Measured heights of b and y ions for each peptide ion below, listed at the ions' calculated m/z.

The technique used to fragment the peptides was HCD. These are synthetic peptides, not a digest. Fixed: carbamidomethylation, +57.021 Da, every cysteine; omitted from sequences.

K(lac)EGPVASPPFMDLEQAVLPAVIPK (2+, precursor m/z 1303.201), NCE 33
"147.1128","16" y1
"244.1656","100" y2
"330.1660","21" b2
"357.2496","22" y3
"387.1874","32" b3
"583.3086","16" b5
"624.4079","47" y6
"654.3457","22" b6
"737.4920","21" y7
"741.3777","24" b7

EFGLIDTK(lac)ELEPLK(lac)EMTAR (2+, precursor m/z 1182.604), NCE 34
"175.1190","49" y1
"246.1561","8" y2
"334.1397","32" b3
"447.2238","13" b4
"607.2868","9" y5
"807.4029","8" y6
"1017.5397","100" y8
"1146.5823","28" y9
"1259.6664","30" y10
"1388.7090","36" y11
"1588.8251","19" y12
"1689.8728","15" y13
"1804.8997","28" y14

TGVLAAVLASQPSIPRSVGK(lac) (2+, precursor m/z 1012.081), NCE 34
"159.0764","2" b2
"258.1448","2" b3
"513.3031","39" b6
"612.3715","5" b7
"706.3988","4" y13++
"755.9330","3" y14++
"1411.7904","100" y13
"1510.8588","49" y14

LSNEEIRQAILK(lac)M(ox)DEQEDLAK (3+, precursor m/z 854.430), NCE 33
"147.1128","16" y1
"201.1234","15" b2
"218.1499","6" y2
"331.2340","5" y3
"970.4952","4" b8
"1059.5410","53" y17++
"1116.0284","14" b18++
"1124.0623","100" y18++
"1224.5997","7" y20++

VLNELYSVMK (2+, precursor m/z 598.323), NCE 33
"147.1128","29" y1
"213.1598","41" b2
"278.1533","26" y2
"327.2027","12" b3
"377.2217","12" y3
"456.2453","4" b4
"464.2537","31" y4
"492.2469","2" y8++
"627.3171","54" y5
"732.3926","2" b6
"740.4011","33" y6
"869.4437","29" y7
"983.4866","100" y8
"1096.5707","23" y9

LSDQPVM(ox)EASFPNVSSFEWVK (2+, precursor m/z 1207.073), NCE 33
"147.1128","20" y1
"201.1234","30" b2
"246.1812","17" y2
"316.1503","43" b3
"432.2605","27" y3
"444.2089","17" b4
"561.3031","15" y4
"708.3715","12" y5
"795.4036","26" y6
"882.4356","37" y7
"981.5040","14" y8
"1192.5997","100" y10
"1339.6681","28" y11
"1426.7002","31" y12
"1497.7373","17" y13

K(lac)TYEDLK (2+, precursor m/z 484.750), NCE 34
"147.1128","79" y1
"260.1969","100" y2
"302.1711","30" b2
"355.1556","9" b5++
"375.2238","20" y3
"465.2344","10" b3
"504.2664","21" y4
"594.2770","10" b4
"667.3297","79" y5
"709.3039","10" b5
"768.3774","77" y6
"822.3880","1" b6

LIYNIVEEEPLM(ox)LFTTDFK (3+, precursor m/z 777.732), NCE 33
"147.1128","100" y1
"227.1754","25" b2
"294.1812","66" y2
"409.2082","47" y3
"504.2816","25" b4
"617.3657","42" b5
"845.4767","20" b7